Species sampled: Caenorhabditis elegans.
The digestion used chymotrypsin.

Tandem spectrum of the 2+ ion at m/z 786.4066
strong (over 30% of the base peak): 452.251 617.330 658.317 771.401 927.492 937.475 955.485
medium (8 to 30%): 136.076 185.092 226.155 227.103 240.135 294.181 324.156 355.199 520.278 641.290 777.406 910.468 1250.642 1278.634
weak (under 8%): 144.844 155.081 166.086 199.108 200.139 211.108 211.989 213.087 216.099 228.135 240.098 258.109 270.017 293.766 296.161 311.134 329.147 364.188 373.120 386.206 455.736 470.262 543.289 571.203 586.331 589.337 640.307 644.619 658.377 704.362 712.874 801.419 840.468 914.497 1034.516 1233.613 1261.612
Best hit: RGTVEDLPSPPEKF
Estimated confidence: 99%
Close rivals: -
PTMs: none
Elemental formula: C70H110N18O23
Cleavages seen: 8 of 13
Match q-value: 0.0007
Protein match: Malectin domain-containing protein (CELE_F44E2.10, Q95QG1)
Residues: 206-219
Species: Caenorhabditis elegans
Fragment matches: 955.485 (b9), 658.317 (b6), 771.401 (b7), 617.330 (y5), 927.492 (a9), 452.251 (internal PPEK), 937.475 (b9-H2O), 1250.642 (a12), 294.181 (y2), 1278.634 (b12), 520.278 (y4), 355.199 (internal PEK), 324.156 (internal PPE), 641.290 (b6-NH3), 227.103 (internal PE), 777.406 (prec-H2O^2+), 185.092 (internal PS), 543.289 (b5), 199.108 (internal PE-CO), 640.307 (b6-H2O), 166.086 (y1), 704.362 (y6), 801.419 (y7), 914.497 (y8), 1261.612 (b12-NH3), 386.206 (b7^2+)